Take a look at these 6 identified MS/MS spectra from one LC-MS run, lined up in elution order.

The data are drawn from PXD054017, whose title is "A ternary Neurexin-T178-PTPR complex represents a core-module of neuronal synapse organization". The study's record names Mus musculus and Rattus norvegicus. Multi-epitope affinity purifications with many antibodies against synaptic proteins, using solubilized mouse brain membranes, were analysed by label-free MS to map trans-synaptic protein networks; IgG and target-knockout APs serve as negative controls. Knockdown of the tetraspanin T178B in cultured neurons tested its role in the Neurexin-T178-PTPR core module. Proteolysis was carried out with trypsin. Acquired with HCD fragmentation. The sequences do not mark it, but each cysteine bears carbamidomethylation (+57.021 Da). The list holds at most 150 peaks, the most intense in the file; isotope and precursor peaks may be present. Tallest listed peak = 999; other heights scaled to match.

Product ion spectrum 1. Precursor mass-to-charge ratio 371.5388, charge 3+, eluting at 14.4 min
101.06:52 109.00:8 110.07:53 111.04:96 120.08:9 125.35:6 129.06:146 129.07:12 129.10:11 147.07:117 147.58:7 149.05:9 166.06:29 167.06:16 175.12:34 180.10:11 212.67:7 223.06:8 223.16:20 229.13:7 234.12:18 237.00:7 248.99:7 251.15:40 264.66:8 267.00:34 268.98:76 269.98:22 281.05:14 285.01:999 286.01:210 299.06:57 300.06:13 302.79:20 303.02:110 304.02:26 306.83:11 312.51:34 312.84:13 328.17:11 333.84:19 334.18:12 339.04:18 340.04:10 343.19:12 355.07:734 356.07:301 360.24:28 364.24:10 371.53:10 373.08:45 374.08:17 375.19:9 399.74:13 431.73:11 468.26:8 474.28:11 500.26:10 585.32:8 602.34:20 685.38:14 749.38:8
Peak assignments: 175.12 y1, 360.24 y3, 474.28 y4, 602.34 y5, 749.38 y6, 375.19 y6(2+), 431.73 y7(2+), 500.26 y8(2+), 333.84 y8(3+), 251.15 b2, 364.24 b3, 229.13 y4-NH3(2+), 585.32 y5-NH3, 685.38 y6-CH4SO, 343.19 y6-CH4SO(2+), 399.74 y7-CH4SO(2+), 468.26 y8-CH4SO(2+), 223.16 a2, 110.07 Imm-H, 334.18 y8(3+) isotope
Putative IDs:
- IHLM[Oxidation]QNGKR (prob. 90%)
Error: +2.3 ppm

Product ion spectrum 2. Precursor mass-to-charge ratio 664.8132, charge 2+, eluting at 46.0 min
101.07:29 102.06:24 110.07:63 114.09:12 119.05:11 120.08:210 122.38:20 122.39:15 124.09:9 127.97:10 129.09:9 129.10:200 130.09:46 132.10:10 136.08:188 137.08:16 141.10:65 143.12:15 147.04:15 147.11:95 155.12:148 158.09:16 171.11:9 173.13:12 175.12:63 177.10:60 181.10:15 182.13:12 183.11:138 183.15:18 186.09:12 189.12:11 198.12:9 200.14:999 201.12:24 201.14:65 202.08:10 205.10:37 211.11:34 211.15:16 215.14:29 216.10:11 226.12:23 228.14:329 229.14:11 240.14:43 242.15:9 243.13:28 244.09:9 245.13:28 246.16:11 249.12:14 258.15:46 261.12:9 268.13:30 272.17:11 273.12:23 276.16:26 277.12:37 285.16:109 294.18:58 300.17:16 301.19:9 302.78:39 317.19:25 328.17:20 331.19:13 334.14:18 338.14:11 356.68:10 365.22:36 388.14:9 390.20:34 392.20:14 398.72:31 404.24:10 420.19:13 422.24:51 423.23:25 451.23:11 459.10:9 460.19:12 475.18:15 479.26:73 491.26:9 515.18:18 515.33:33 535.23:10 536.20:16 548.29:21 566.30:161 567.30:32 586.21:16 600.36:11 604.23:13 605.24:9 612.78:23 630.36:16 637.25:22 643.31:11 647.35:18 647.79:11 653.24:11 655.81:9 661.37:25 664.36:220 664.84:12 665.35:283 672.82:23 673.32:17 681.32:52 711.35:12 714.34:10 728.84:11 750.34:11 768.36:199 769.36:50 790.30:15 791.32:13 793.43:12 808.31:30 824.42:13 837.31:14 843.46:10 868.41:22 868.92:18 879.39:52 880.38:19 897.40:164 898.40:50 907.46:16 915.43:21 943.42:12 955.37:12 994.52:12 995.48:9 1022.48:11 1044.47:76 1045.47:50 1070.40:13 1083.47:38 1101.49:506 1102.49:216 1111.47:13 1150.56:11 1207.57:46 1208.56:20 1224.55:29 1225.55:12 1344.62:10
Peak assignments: 147.11 y1, 294.18 y2, 365.22 y3, 422.24 y4, 479.26 y5, 566.30 y6, 681.32 y7, 768.36 y8, 897.40 y9, 1044.47 y10, 1101.49 y11, 228.14 b2, 285.16 b3, 129.10 y1-H2O, 130.09 y1-NH3, 548.29 y6-H2O, 750.34 y8-H2O, 879.39 y9-H2O, 880.38 y9-NH3, 1083.47 y11-H2O, 211.11 b2-NH3, 268.13 b3-NH3, 200.14 a2, 655.81 p-H2O(2+), 143.12 internal IG-CO, 171.11 internal IG, 177.10 internal GF-CO, 186.09 internal GGA, 202.08 internal SGG, 205.10 internal GF, 249.12 internal FE-CO, 273.12 internal SGGA, 277.12 internal FE, 334.14 internal GFE, 102.06 Imm-E, 120.08 Imm-F, 201.14 a2 isotope, 229.14 b2 isotope, 567.30 y6 isotope, 769.36 y8 isotope, 898.40 y9 isotope, 1045.47 y10 isotope, 1102.49 y11 isotope
Putative IDs:
- NIGFESDSGGAFK (prob. 99%)
Error: +5.6 ppm

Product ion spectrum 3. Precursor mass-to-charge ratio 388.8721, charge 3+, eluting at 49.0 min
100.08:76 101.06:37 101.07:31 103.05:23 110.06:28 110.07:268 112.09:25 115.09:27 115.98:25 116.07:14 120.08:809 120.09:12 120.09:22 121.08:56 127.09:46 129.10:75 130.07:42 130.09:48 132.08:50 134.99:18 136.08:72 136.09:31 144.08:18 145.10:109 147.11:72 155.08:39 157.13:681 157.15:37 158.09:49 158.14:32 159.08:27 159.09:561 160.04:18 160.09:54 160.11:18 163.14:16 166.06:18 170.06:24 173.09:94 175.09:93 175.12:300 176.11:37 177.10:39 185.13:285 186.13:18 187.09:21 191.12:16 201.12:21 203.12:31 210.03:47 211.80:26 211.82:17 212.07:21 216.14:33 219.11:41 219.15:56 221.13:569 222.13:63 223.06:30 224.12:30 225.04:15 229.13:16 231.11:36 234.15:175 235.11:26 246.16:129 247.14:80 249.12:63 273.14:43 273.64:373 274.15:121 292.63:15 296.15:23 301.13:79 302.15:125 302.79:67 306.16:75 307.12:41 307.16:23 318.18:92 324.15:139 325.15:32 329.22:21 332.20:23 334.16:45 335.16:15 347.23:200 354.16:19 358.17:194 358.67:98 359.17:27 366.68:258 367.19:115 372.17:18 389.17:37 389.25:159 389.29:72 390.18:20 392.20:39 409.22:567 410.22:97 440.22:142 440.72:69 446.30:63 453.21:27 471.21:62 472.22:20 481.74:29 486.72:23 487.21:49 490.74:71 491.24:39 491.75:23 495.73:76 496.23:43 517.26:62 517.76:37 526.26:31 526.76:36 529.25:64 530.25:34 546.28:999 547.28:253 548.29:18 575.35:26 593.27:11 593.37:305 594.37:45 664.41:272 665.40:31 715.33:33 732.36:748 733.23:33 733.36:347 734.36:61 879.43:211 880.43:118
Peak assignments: 175.12 y1, 246.16 y2, 409.22 y3, 546.28 y4, 273.64 y4(2+), 732.36 y5, 366.68 y5(2+), 879.43 y6, 440.22 y6(2+), 490.74 y7(2+), 526.26 y8(2+), 185.13 b2, 158.09 y1-NH3, 229.13 y2-NH3, 392.20 y3-NH3, 529.25 y4-NH3, 715.33 y5-NH3, 358.17 y5-NH3(2+), 481.74 y7-H2O(2+), 517.26 y8-H2O(2+), 157.13 a2, 145.10 internal AT-CO, 155.08 internal AT-H2O, 173.09 internal AT, 221.13 internal TF-CO, 231.11 internal TF-H2O, 235.11 internal YA, 249.12 internal TF, 273.14 internal HY-CO, 296.15 internal WH-CO, 301.13 internal HY, 306.16 internal FW-CO, 324.15 internal WH, 334.16 internal FW, 372.17 internal HYA, 471.21 internal FWH, 110.07 Imm-H, 112.09 Imm-R-NH3, 120.08 Imm-F, 136.08 Imm-Y, 159.09 Imm-W, 121.08 Imm-F isotope, 158.14 a2 isotope, 160.09 Imm-W isotope, 186.13 b2 isotope, 222.13 internal TF-CO isotope, 274.15 y4(2+) isotope, 325.15 internal WH isotope, 335.16 internal FW isotope, 358.67 y5-NH3(2+) isotope, 359.17 y5-NH3(2+) 2nd isotope, 367.19 y5(2+) isotope, 410.22 y3 isotope, 440.72 y6(2+) isotope, 472.22 internal FWH isotope, 491.24 y7(2+) isotope, 491.75 y7(2+) 2nd isotope, 517.76 y8-H2O(2+) isotope, 526.76 y8(2+) isotope, 530.25 y4-NH3 isotope, 547.28 y4 isotope, 548.29 y4 2nd isotope, 733.36 y5 isotope, 734.36 y5 2nd isotope, 880.43 y6 isotope
Putative IDs:
- LATFWHYAR (prob. 99%)
Error: +5.9 ppm

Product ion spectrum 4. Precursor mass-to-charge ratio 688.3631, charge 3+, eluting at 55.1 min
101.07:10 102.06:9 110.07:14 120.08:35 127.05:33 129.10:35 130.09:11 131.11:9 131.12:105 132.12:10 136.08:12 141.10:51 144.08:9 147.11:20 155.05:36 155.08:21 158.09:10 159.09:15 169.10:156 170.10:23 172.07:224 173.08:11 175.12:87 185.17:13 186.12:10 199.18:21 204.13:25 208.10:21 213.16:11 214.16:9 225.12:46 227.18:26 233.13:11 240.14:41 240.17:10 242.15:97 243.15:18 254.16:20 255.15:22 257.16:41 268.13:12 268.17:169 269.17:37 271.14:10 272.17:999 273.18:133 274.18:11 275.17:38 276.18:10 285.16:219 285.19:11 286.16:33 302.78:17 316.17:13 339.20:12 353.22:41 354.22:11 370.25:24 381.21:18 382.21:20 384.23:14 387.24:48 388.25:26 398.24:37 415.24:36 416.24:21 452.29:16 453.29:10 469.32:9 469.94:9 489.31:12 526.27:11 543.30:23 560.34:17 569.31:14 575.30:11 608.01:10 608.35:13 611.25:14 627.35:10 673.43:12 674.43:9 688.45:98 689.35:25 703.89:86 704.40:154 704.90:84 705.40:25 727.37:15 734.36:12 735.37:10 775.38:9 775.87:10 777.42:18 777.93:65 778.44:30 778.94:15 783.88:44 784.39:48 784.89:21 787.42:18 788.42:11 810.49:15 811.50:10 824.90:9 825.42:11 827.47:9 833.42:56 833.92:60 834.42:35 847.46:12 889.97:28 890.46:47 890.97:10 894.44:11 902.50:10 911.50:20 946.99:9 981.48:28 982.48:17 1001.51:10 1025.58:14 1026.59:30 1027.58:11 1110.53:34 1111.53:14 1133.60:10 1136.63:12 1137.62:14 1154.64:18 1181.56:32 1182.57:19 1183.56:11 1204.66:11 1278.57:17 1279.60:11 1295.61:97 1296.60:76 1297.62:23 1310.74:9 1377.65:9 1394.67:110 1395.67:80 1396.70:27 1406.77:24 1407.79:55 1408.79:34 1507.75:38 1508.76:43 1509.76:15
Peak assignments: 175.12 y1, 272.17 y2, 543.30 y4, 783.88 y14(2+), 833.42 y15(2+), 889.97 y16(2+), 172.07 b2, 285.16 b3, 398.24 b4, 158.09 y1-NH3, 255.15 y2-NH3, 526.27 y4-NH3, 775.38 y14-NH3(2+), 824.90 y15-NH3(2+), 155.05 b2-NH3, 268.13 b3-NH3, 381.21 b4-NH3, 144.08 a2, 257.16 a3, 370.25 a4, 185.17 internal LV-CO, 199.18 internal LL-CO, 213.16 internal LV, 227.18 internal LL, 102.06 Imm-E, 110.07 Imm-H, 173.08 b2 isotope, 273.18 y2 isotope, 274.18 y2 2nd isotope, 286.16 b3 isotope, 784.39 y14(2+) isotope, 784.89 y14(2+) 2nd isotope, 833.92 y15(2+) isotope, 834.42 y15(2+) 2nd isotope
Putative IDs:
- GNLLVNAESGLLSHDRDPR (prob. 90%)
Error: +5.8 ppm

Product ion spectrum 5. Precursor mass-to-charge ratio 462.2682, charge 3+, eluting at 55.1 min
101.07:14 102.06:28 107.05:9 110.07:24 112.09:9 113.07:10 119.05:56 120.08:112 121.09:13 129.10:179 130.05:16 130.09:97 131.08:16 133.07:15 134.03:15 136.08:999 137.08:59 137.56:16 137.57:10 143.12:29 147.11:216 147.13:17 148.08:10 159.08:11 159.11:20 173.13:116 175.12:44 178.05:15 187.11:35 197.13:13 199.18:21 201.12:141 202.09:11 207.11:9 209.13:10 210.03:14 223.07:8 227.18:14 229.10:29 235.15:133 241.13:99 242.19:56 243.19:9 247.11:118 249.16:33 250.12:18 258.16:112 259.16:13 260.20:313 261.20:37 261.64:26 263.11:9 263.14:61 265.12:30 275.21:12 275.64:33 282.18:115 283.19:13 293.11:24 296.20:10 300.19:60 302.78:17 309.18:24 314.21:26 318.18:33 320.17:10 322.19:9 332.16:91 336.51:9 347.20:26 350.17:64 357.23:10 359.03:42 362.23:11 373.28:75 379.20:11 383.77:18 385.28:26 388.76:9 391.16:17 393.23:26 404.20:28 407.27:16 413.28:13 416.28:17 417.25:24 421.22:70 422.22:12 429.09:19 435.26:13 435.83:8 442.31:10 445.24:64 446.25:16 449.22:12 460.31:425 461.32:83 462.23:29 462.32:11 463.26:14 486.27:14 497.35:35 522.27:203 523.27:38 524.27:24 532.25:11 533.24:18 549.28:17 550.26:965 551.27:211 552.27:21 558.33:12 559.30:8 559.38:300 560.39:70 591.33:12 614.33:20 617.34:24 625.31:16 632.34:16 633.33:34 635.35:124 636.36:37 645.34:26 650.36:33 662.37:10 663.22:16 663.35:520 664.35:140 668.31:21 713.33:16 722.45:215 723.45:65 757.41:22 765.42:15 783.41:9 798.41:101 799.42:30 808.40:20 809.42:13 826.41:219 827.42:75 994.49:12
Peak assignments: 147.11 y1, 260.20 y2, 373.28 y3, 460.31 y4, 559.38 y5, 722.45 y6, 258.16 b2, 421.22 b3, 550.26 b4, 275.64 b4(2+), 663.35 b5, 826.41 b6, 129.10 y1-H2O, 130.09 y1-NH3, 242.19 y2-H2O, 442.31 y4-H2O, 241.13 b2-NH3, 404.20 b3-NH3, 533.24 b4-NH3, 645.34 b5-H2O, 808.40 b6-H2O, 994.49 b8-H2O, 393.23 a3, 522.27 a4, 635.35 a5, 798.41 a6, 159.11 internal VS-CO, 173.13 internal SI-CO, 187.11 internal VS, 199.18 internal IL-CO, 201.12 internal SI, 227.18 internal IL, 235.15 internal YV-CO, 263.14 internal YV, 265.12 internal YE-CO, 282.18 internal VSI-H2O, 293.11 internal YE, 296.20 internal SIL-H2O, 300.19 internal VSI, 314.21 internal SIL, 320.17 internal RY, 332.16 internal YVS-H2O, 350.17 internal YVS, 413.28 internal VSIL, 449.22 internal RYE, 463.26 internal IYVS, 102.06 Imm-E, 112.09 Imm-R-NH3, 136.08 Imm-Y, 137.08 Imm-Y isotope, 243.19 y2-H2O isotope, 259.16 b2 isotope, 261.20 y2 isotope, 283.19 internal VSI-H2O isotope, 422.22 b3 isotope, 461.32 y4 isotope, 462.32 y4 2nd isotope, 523.27 a4 isotope, 551.27 b4 isotope, 552.27 b4 2nd isotope, 560.39 y5 isotope, 636.36 a5 isotope, 664.35 b5 isotope, 723.45 y6 isotope, 799.42 a6 isotope, 827.42 b6 isotope
Putative IDs:
- TRYEIYVSILK (prob. 99%)
Error: +4.7 ppm

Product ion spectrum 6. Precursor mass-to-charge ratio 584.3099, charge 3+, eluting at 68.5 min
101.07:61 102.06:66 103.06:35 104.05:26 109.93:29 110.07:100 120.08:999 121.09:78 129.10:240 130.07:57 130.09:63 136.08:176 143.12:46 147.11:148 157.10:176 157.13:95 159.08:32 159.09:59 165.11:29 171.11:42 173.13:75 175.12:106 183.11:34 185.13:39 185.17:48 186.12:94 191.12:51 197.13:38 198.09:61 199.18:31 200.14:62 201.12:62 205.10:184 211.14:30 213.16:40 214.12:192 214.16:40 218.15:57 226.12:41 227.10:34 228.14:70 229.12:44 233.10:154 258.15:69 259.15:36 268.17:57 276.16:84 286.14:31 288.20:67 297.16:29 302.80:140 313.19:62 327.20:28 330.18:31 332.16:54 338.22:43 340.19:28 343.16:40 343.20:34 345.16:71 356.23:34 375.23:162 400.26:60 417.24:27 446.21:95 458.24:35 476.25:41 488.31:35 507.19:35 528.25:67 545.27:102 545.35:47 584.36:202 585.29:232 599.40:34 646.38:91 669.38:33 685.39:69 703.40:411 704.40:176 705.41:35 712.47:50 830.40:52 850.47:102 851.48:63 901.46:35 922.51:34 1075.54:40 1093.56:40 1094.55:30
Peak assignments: 147.11 y1, 276.16 y2, 375.23 y3, 488.31 y4, 646.38 y6, 703.40 y7, 850.47 y8, 1093.56 y11, 233.10 b2, 332.16 b3, 446.21 b4, 545.27 b5, 830.40 b8, 901.46 b9, 129.10 y1-H2O, 130.09 y1-NH3, 258.15 y2-H2O, 130.07 y2-NH3(2+), 685.39 y7-H2O, 343.20 y7-H2O(2+), 1075.54 y11-H2O, 528.25 b5-NH3, 205.10 a2, 143.12 internal LG-CO, 159.08 internal GT, 171.11 internal LG, 185.17 internal VL-CO, 186.12 internal VN-CO, 201.12 internal VE-CO, 213.16 internal VL, 214.12 internal VN, 229.12 internal VE, 286.14 internal LGD, 313.19 internal VNV, 327.20 internal NVL, 102.06 Imm-E, 104.05 Imm-M, 120.08 Imm-F, 121.09 Imm-F isotope, 704.40 y7 isotope, 705.41 y7 2nd isotope, 851.48 y8 isotope
Putative IDs:
- TMVNVLGDAFGTGIVEK (prob. 99%)
Error: +6.1 ppm